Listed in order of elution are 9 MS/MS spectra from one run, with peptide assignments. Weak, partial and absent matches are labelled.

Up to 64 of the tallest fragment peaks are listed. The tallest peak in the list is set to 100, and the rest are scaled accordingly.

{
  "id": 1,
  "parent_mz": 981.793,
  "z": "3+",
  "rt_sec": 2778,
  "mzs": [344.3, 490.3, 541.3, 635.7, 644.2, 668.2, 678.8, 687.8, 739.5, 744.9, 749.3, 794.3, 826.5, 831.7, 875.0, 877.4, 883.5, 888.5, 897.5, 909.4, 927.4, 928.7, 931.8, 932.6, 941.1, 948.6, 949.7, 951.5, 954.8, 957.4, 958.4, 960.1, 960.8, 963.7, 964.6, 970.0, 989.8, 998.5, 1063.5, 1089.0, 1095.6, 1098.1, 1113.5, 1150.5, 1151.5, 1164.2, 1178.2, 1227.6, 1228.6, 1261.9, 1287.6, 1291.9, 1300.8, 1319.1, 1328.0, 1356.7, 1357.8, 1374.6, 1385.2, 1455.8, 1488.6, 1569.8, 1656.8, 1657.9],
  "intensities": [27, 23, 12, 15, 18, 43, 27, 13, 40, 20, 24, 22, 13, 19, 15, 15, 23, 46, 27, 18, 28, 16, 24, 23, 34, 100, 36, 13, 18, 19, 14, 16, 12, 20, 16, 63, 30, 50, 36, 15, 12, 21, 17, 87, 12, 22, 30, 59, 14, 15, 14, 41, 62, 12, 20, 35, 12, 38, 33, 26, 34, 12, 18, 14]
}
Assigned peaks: 490.3 y4, 749.3 y6 +C(cam)V, 877.4 y7 +Q, 948.6 y8 +A, 1063.5 y9 +N(deam), 1150.5 y10 +S, 1287.6 y11 +H, 1374.6 y12 +S, 687.8 y12^2, 1488.6 y13 +N, 744.9 y13^2, 794.3 y14^2 +V, 1300.8 y23^2, 344.3 b1 +(tmt)-N, 739.5 b5, 826.5 b6 +S, 927.4 b7 +T, 1113.5 b8 +W, 1356.7 b10 +NE, 1455.8 b11 +V, 1569.8 b12 +N, 1656.8 b13 +S, 897.5 b14^2 +H, 941.1 b15^2 +S, 998.5 b16^2 +N(deam), 1098.1 b18^2 +AQ, 1178.2 b19^2 +C(cam), 1385.2 b23^2, 909.4 b7-H2O, 1095.6 b8-H2O, 888.5 b14-H2O^2, 1319.1 b22-H2O^2, 541.3 a3, 1227.6 b20^2 or b9, 949.7 y8 iso1, 1151.5 y10 iso1, 1357.8 b10 iso1, 1657.9 b13 iso1
Candidates:
1. (tmt)-NPQVASTWNEVNSHSN(deam)AQC(cam)VSNNR: 0.99
PTMs: a TMT 6/10/11-plex tag on the N-terminus, deamidation on N16 and carbamidomethylation on C19
From protein: Pericentriolar material 1 protein (PCM1, Q15154)
Species: Homo sapiens

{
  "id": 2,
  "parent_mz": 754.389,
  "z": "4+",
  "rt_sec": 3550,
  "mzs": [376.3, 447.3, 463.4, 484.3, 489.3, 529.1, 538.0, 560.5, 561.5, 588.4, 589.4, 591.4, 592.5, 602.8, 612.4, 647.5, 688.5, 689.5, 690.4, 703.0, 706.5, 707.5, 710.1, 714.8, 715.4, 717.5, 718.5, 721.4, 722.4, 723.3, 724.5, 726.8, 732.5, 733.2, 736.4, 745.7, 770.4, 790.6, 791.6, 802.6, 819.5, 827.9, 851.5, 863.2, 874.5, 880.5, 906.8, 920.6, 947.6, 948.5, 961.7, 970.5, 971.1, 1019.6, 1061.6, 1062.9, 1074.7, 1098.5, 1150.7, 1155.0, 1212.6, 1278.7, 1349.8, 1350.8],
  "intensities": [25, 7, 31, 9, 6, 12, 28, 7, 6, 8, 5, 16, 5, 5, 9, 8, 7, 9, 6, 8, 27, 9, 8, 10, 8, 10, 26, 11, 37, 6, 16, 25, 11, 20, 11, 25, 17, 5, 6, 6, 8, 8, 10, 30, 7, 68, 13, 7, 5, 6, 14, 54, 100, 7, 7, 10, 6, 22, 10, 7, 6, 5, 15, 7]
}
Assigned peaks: 376.3 y1 +K(tmt), 463.4 y2 +S, 591.4 y3 +Q, 706.5 y4 +D, 819.5 y5 +L, 489.3 y7^2 +SA, 1074.7 y8 +P, 538.0 y8^2, 714.8 b11^2, 863.2 b15^2, 906.8 b16^2 +S, 970.5 b17^2 +Q, 1062.9 b19^2 +PS, 1155.0 b21^2 +AL, 688.5 y4-H2O, 689.5 y4-NH3, 961.7 b17-H2O^2, 592.5 y3 iso1, 707.5 y4 iso1
Candidates:
1. (tmt)-ASM(ox)QLEETGVHAPGASQPSALDQSK(tmt) with an M+1 precursor: 0.65
2. (tmt)-ASM(ox)Q(deam)LEETGVHAPGASQPSALDQSK(tmt): 0.25
3. (tmt)-ASM(ox)QLEETGVHAPGASQ(deam)PSALDQSK(tmt): 0.10
A deamidated peptide is hard to tell from a heavier isotope of the unmodified one.
From protein: Ankyrin repeat and SAM domain-containing protein 1A (ANKS1A, Q92625)
Species: Homo sapiens

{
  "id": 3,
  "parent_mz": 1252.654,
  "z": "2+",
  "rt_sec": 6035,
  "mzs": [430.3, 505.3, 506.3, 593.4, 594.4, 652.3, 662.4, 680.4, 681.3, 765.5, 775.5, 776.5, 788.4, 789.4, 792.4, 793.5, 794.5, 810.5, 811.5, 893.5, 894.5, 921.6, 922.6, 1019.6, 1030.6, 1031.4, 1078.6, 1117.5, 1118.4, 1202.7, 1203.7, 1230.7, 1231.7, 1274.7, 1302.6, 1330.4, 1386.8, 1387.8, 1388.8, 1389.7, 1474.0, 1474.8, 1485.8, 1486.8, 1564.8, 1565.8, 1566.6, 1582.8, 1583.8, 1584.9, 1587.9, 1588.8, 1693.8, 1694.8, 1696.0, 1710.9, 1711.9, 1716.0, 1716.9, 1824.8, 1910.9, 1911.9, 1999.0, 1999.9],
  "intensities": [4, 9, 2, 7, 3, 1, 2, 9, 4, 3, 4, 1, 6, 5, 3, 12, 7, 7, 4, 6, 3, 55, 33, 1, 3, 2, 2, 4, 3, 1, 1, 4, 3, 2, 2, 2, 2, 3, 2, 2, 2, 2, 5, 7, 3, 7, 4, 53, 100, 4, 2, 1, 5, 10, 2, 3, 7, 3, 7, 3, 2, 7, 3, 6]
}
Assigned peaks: 505.3 y4, 788.4 y7 +PAD, 1030.6 y10 +GGQ, 1117.5 y11 +S, 1230.7 y12 +L, 1485.8 y15 +PSA, 1582.8 y16 +P, 1710.9 y17 +Q, 430.3 b2 +(tmt)-TV, 593.4 b3 +Y, 680.4 b4 +S, 793.5 b5 +L, 921.6 b6 +Q, 1202.7 b9 +PPS, 1386.8 b11 +AL, 1587.9 b14 +SGG, 1716.0 b15 +Q, 1999.0 b18 +PAD, 1564.8 y16-H2O, 1565.8 y16-NH3, 1693.8 y17-NH3, 662.4 b4-H2O, 775.5 b5-H2O, 765.5 a5, 893.5 a6, 506.3 y4 iso1, 594.4 b3 iso1, 681.3 b4 iso1, 776.5 b5-H2O iso1, 794.5 b5 iso1, 922.6 b6 iso1, 1031.4 y10 iso1, 1118.4 y11 iso1, 1231.7 y12 iso1, 1566.6 y16-NH3 iso1, 1588.8 b14 iso1
Candidates:
1. (tmt)-TVYSLQPPSALSGGQPADTQTR with an M+1 precursor: 0.40
2. (tmt)-TVYSLQ(deam)PPSALSGGQPADTQTR: 0.35
3. (tmt)-TVYSLQPPSALSGGQ(deam)PADTQTR: 0.15
4. (tmt)-TVYSLQPPSALSGGQPADTQ(deam)TR: 0.05
A deamidated peptide is hard to tell from a heavier isotope of the unmodified one.
From protein: Small kinetochore-associated protein (KNSTRN, Q9Y448)
Species: Homo sapiens

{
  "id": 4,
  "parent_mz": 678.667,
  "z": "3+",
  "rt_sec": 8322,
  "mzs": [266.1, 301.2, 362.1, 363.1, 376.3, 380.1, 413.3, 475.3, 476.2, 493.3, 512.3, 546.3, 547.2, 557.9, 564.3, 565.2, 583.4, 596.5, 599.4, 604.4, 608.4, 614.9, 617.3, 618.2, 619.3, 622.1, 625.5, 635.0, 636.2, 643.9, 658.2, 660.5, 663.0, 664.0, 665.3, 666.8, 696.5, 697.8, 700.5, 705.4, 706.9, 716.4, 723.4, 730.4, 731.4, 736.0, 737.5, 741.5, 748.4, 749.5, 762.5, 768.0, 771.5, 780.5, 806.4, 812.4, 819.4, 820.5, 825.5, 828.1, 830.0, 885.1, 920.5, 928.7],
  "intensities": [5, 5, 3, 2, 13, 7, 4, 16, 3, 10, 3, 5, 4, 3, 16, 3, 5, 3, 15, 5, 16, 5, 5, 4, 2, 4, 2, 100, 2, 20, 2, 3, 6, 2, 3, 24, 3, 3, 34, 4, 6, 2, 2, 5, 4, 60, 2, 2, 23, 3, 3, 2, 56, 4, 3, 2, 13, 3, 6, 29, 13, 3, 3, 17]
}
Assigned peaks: 266.1 y2 +SC(cam), 380.1 y3 +N, 493.3 y4 +L, 564.3 y5 +A, 748.4 y7 +IA, 819.4 y8 +A, 920.5 y9 +T, 301.2 b1 +(tmt)-A, 583.4 b4 +PGQ, 696.5 b5 +L, 825.5 b6 +E, 608.4 b9^2 +C(cam)ET, 643.9 b10^2 +A, 700.5 b11^2 +I, 736.0 b12^2 +A, 771.5 b13^2 +A, 828.1 b14^2 +L, 928.7 b16^2 +NS, 362.1 y3-H2O, 475.3 y4-H2O, 546.3 y5-H2O, 617.3 y6-H2O, 730.4 y7-H2O, 599.4 b9-H2O^2, 635.0 b10-H2O^2, 565.2 y5 iso1, 749.5 y7 iso1, 820.5 y8 iso1
Candidates:
1. (tmt)-APGQLEC(cam)ETAIAALNSC(cam): 0.99
PTMs: a TMT 6/10/11-plex tag on the N-terminus, carbamidomethylation on C7 and carbamidomethylation on C17
From protein: Talin-1 (TLN1, Q9Y490)
Species: Homo sapiens

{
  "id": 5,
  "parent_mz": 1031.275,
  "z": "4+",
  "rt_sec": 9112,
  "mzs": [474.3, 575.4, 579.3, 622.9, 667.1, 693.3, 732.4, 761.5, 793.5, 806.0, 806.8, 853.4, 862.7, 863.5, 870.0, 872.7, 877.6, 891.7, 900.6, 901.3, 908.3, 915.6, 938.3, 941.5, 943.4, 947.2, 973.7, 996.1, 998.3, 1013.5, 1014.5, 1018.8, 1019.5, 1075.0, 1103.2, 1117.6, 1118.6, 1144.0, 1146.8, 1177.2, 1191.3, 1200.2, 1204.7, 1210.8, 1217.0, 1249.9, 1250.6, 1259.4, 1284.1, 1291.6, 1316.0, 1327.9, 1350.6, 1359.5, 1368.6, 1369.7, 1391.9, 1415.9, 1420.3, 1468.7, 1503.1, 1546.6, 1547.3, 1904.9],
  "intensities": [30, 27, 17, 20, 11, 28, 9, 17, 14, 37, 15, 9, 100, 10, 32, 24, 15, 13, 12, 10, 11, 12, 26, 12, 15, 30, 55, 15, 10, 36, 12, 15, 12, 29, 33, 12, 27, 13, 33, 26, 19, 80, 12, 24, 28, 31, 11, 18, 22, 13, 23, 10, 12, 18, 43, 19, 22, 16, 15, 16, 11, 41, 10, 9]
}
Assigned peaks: 474.3 y4, 575.4 y5 +T, 761.5 y7 +SV, 1117.6 y11, 1204.7 y12 +S, 1291.6 y13 +S, 1547.3 y32^2, 900.6 b6, 579.3 b9^2 +EGA, 622.9 b10^2 +S, 872.7 b15^2, 908.3 b16^2 +A, 973.7 b17^2 +M, 1103.2 b20^2 +GTT, 1146.8 b21^2 +S, 1259.4 b23^2 +PQ, 1316.0 b24^2 +L, 1359.5 b25^2 +S, 1415.9 b26^2 +L, 1503.1 b28^2 +SS, 1013.5 y10-NH3, 915.6 y18^2 or y9-H2O, 1014.5 y10-NH3 iso1
Candidates:
1. (tmt)-RDISAQEGASPASLMAMGTTSPQLSLSSSPTASVTPTTR with an M+1 precursor: 0.98
PTMs: a TMT 6/10/11-plex tag on the N-terminus
From protein: Cytospin-A (SPECC1L, Q69YQ0)
Species: Homo sapiens

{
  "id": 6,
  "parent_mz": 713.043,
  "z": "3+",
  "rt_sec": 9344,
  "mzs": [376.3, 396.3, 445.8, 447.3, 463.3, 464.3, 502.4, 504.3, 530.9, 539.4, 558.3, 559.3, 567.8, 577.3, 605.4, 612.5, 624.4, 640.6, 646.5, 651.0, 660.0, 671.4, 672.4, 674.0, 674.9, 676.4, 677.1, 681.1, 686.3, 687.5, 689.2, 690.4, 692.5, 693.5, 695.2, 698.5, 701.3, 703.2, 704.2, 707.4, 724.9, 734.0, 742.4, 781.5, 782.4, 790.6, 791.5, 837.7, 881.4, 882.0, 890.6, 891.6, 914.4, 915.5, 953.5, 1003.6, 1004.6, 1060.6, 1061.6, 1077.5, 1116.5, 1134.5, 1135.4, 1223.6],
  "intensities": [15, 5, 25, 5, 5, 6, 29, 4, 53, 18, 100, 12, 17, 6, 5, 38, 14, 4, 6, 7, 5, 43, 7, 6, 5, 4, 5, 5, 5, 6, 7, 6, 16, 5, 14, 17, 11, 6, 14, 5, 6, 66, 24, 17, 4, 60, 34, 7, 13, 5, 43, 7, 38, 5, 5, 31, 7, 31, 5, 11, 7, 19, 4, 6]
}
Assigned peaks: 558.3 y5, 671.4 y6 +L, 742.4 y7 +A, 914.4 y9 +N(deam)G, 1077.5 y10 +Y, 539.4 y10^2, 1134.5 y11 +G, 567.8 y11^2, 624.4 y12^2 +L, 674.0 y13^2 +V, 692.5 b4, 890.6 b6 +VV, 445.8 b6^2, 1003.6 b7 +L, 502.4 b7^2, 1060.6 b8 +G, 612.5 b9^2 +Y, 698.5 b11^2 +N(deam)G, 734.0 b12^2 +A, 790.6 b13^2 +L, 1116.5 y11-H2O, 724.9 b12-H2O^2, 781.5 b13-H2O^2 or y8-H2O, 559.3 y5 iso1, 672.4 y6 iso1, 693.5 b4 iso1, 891.6 b6 iso1, 1004.6 b7 iso1, 1061.6 b8 iso1, 1135.4 y11 iso1
Candidates:
1. (tmt)-YGELVVLGYN(deam)GALPNGDR: 0.95
PTMs: a TMT 6/10/11-plex tag on the N-terminus and deamidation on N10
From protein: E3 ubiquitin-protein ligase pellino homolog 2 (PELI2, Q9HAT8)
Species: Homo sapiens

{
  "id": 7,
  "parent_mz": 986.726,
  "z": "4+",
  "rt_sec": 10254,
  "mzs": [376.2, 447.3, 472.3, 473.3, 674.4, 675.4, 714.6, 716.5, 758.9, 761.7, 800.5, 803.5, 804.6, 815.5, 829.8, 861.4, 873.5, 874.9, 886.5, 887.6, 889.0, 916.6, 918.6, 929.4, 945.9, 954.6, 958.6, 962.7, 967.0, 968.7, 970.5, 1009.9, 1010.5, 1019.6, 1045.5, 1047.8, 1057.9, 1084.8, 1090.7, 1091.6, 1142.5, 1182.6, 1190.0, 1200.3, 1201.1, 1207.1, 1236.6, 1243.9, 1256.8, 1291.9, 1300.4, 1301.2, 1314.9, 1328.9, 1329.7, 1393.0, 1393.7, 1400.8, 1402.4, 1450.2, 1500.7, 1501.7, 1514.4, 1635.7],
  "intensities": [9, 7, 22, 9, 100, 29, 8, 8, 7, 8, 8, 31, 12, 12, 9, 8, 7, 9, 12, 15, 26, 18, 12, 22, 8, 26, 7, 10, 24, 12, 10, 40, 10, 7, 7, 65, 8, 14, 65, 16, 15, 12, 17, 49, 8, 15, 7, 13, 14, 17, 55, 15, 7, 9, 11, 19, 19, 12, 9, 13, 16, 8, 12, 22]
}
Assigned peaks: 376.2 y1 +K(tmt), 674.4 y4 +PNS, 803.5 y5 +E, 916.6 y6 +L, 1045.5 y7 +E, 1057.9 b17^2, 1200.3 b20^2 +GPM, 1300.4 b22^2 +SL, 1328.9 b23^2 +G, 1393.0 b24^2 +E, 1514.4 b26^2 +LE, 1635.7 b28^2 +LE, 1243.9 b21^2 or y21^2, 675.4 y4 iso1, 804.6 y5 iso1
Candidates:
1. (tmt)-QFDTVSGSIYEDSC(cam)ASHGPMSLGELELEPNSK(tmt) with an M+1 precursor: 0.70
2. (tmt)-Q(deam)FDTVSGSIYEDSC(cam)ASHGPMSLGELELEPNSK(tmt): 0.15
A deamidated peptide is hard to tell from a heavier isotope of the unmodified one.
From protein: Protein TALPID3 (KIAA0586, Q9BVV6)
Species: Homo sapiens

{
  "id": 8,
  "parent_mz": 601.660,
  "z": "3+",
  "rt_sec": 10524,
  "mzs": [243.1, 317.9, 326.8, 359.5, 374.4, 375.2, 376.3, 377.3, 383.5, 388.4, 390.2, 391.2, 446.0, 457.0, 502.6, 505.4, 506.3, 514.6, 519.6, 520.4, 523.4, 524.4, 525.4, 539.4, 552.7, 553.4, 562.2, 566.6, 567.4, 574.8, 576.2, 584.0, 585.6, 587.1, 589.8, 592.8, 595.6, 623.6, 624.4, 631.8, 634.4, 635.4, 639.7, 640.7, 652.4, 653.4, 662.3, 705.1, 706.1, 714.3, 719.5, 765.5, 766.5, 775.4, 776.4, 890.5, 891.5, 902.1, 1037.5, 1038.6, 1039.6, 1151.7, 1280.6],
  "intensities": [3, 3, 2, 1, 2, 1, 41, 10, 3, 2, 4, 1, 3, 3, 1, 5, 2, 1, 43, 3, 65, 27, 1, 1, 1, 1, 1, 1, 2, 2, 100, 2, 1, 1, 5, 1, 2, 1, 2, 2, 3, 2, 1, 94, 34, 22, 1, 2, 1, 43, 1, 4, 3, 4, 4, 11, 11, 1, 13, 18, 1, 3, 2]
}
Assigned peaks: 376.3 y1 +K(tmt), 523.4 y2 +F, 652.4 y3 +E, 326.8 y3^2, 765.5 y4 +L, 383.5 y4^2, 457.0 y5^2 +F, 775.4 b5, 890.5 b6 +D, 446.0 b6^2, 1037.5 b7 +F, 519.6 b7^2, 576.2 b8^2 +L, 640.7 b9^2 +E, 714.3 b10^2 +F, 377.3 y1 iso1, 524.4 y2 iso1
Candidates:
1. (tmt)-SEDTIDFLEFK(tmt) with an M+1 precursor: 0.99
PTMs: a TMT 6/10/11-plex tag on the N-terminus and a TMT 6/10/11-plex tag on K11
From protein: HEAT repeat-containing protein 6 (HEATR6, Q6AI08)
Species: Homo sapiens

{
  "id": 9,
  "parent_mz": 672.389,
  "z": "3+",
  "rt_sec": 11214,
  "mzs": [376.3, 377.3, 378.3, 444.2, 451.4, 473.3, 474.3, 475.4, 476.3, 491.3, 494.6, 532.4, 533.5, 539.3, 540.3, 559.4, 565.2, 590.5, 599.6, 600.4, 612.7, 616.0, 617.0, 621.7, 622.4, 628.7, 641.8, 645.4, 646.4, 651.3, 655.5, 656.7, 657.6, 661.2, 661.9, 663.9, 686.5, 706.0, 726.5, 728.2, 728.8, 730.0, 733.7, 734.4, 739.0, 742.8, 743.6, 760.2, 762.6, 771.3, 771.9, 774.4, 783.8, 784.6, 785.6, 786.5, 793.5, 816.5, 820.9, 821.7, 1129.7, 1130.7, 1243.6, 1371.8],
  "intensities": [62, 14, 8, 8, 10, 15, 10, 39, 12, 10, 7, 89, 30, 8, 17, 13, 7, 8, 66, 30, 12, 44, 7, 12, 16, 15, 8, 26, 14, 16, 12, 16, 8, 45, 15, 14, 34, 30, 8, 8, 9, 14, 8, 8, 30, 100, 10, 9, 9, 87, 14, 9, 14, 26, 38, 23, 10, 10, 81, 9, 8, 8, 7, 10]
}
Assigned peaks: 376.3 y1 +K(tmt), 475.4 y2 +V, 532.4 y3 +G, 645.4 y4 +I, 621.7 y9^2, 816.5 y12^2 +LFE, 774.4 b7, 1129.7 b10 +NQL, 565.2 b10^2, 742.8 b13^2 +LQI, 771.3 b14^2 +G, 820.9 b15^2 +V, 377.3 y1 iso1, 476.3 y2 iso1, 533.5 y3 iso1, 646.4 y4 iso1
Candidates:
1. NNGVLFENQLLQIGVK(tmt): 0.80

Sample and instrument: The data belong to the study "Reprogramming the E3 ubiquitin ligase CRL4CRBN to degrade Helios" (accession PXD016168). The biological source of the sample is Homo sapiens. Recorded for this sample: run type: fraction series; strain: Jurkat; material: cells; health: T-cell acute lymphoblastic leukemia cell line; time: 4 hours; tmt channels: vehicle (DMSO) x3, ALV1 1 µM, ALV2 1 µM; fraction: 9. Enzyme: trypsin. Mass spectrometer: Orbitrap Fusion Lumos. Fragmentation method: CID. Fragments were measured at unit resolution, so match them within 0.5 m/z.